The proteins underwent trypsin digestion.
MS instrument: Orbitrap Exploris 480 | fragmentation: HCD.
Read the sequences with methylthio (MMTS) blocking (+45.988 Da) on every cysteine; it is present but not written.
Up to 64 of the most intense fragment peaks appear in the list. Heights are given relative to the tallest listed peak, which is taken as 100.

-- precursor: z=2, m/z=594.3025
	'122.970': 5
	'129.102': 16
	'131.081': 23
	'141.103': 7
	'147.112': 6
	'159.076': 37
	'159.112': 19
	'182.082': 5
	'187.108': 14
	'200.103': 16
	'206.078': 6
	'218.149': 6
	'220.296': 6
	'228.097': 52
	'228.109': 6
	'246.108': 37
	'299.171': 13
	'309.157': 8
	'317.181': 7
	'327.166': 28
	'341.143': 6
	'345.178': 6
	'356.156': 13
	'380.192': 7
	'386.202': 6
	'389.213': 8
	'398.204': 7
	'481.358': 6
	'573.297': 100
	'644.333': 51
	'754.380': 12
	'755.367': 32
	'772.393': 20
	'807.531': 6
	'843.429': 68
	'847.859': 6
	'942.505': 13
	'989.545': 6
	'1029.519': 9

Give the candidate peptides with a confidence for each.
SASVAQAPSGNAK [almost certain]

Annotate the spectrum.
[(129.102, "y1-H2O"), (131.081, "a2"), (147.112, "y1"), (159.076, "b2"), (159.112, "SV-CO internal"), (187.108, "SV internal"), (200.103, "AQ internal"), (218.149, "y2"), (228.097, "b3-H2O"), (246.108, "b3"), (299.171, "VAQ internal"), (317.181, "a4"), (327.166, "b4-H2O"), (345.178, "b4"), (356.156, "PSGN internal"), (386.202, "SVAQ internal"), (389.213, "y4"), (398.204, "b5-H2O"), (573.297, "y6"), (644.333, "y7"), (754.380, "y8-H2O"), (755.367, "y8-NH3"), (772.393, "y8"), (843.429, "y9"), (942.505, "y10"), (1029.519, "y11")]

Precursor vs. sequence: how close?
The theoretical value, m/z 594.3044, yields a relative error of -3.2 ppm.

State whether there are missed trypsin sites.
Zero missed sites.

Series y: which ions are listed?
y1, y2, y4, y6, y7, y8, y9, y10 and y11.

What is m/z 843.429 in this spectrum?
mz=843.429; ion=y9; description=the last 9 residues (AQAPSGNAK), charge 1+